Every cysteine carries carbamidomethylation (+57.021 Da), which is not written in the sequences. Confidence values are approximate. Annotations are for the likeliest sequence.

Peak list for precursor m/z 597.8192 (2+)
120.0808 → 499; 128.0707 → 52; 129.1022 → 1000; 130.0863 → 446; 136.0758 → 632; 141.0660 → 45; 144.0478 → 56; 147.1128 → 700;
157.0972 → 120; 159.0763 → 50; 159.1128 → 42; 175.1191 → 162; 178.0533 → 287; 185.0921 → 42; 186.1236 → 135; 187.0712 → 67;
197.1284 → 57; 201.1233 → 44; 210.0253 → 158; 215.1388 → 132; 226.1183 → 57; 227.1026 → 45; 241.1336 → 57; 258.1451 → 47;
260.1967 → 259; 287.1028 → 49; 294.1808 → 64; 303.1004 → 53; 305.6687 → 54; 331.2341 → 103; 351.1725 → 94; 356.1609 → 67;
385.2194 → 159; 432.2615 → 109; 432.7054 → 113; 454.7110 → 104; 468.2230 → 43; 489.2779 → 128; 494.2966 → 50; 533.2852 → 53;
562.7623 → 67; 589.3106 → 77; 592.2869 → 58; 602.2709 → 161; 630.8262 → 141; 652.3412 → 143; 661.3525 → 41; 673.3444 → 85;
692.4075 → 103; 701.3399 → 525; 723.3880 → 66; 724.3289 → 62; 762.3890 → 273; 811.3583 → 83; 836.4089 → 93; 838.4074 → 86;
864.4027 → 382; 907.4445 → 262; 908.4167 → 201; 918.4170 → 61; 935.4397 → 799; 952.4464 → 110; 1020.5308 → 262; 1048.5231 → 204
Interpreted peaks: 129.1022 = y1-H2O | 935.4397 = b8 | 147.1128 = y1 | 136.0758 = imm. Y | 701.3399 = b6 | 130.0863 = y1-NH3 | 864.4027 = b7 | 1020.5308 = a9 | 907.4445 = a8 | 260.1967 = y2 | 1048.5231 = b9 | 908.4167 = y8-NH3 | 602.2709 = b5 | 385.2194 = b3 | 432.7054 = b7^2 | 454.7110 = y8-NH3^2 | 331.2341 = y3 | 351.1725 = b6^2 | 836.4089 = a7 | 673.3444 = a6 | 589.3106 = precursor-NH3^2 | 918.4170 = b8-NH3 | 494.2966 = y4 | 468.2230 = b8^2
Peptide call: RLDGCVYAIK (0.99)
Elemental formula: C52H87N15O15S; Share of listed intensity explained: 63%; Cleavages seen: 6 of 9; Measured neutral mass: 1193.624 Da; Residues the ladder does not order: R1-D3, G4-C5

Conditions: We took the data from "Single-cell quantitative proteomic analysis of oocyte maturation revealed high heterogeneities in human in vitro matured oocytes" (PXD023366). The sample originates from Homo sapiens. The sample: material: oocyte (single cell); time: metaphase II; treatment: in vitro maturation. Digestion of the proteins employed trypsin. MS/MS on Q Exactive HF, fragmentation by HCD.